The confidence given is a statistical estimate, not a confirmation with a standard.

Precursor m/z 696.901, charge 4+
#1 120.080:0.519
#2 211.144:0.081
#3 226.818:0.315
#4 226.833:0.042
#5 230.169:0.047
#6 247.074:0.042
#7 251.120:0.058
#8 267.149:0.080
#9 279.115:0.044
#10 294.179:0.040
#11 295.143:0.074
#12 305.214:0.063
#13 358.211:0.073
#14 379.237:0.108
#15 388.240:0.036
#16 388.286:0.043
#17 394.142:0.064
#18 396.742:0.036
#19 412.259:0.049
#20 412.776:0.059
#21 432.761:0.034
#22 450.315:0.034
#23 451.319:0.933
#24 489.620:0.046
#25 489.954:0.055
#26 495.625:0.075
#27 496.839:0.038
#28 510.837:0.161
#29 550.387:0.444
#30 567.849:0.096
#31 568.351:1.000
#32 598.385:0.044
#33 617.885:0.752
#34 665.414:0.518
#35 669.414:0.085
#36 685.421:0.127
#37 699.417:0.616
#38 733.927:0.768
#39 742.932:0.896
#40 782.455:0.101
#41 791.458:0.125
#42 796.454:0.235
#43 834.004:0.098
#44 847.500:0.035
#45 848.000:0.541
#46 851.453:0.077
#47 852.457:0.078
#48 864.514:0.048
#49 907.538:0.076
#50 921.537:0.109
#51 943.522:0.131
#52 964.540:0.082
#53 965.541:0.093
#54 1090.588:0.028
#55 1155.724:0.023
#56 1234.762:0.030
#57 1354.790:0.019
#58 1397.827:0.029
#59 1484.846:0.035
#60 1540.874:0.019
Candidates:
1. [TMTpro]-K[TMTpro]SPVDVYSPLFFMDVK[TMTpro]: firm, 99%
Mods: a TMTpro tag on the N-terminus, a TMTpro tag on K1 and a TMTpro tag on K16
Molecular formula: C113[13C]21H209N21[15N]6O33S
Theoretical neutral mass: 2783.5753 Da
Explained intensity: 81%
Cleavages seen: 13 of 15
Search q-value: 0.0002
Protein: Putative pirin-related protein (Bd1232, Q6MNL6)
Residues: 169-184
Organism: Bdellovibrio bacteriovorus
Measured neutral mass: 2783.575 Da
Residues whose order the peaks leave open: K1-S2, P3-V4
Assigned peaks:
y1+: 451.319
y2+: 550.387
y3+: 665.414
y4+: 796.454
y5+: 943.522
y6+: 1090.588
b2++: 412.776
b4++: 510.837
b5++: 568.351
b6+: 1234.762
b6++: 617.885
b7+: 1397.827
b7++: 699.417
b8+: 1484.846
b8++: 742.932
b9++: 791.458
b10++: 848.000
b11++: 921.537
b8-H2O++: 733.927
b9-H2O++: 782.455
PL internal: 211.144
MD internal: 247.074
FM-CO internal: 251.120
FF-CO internal: 267.149
FM internal: 279.115
FF internal: 295.143
PLF internal: 358.211
FMD internal: 394.142
Imm-F: 120.080
intact tag: 305.214

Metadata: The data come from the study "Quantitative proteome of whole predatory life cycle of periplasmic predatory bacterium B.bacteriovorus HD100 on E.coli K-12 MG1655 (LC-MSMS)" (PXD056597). Source organism: Bdellovibrio bacteriovorus HD100. enzyme=trypsin. Data acquired on Orbitrap Fusion Lumos.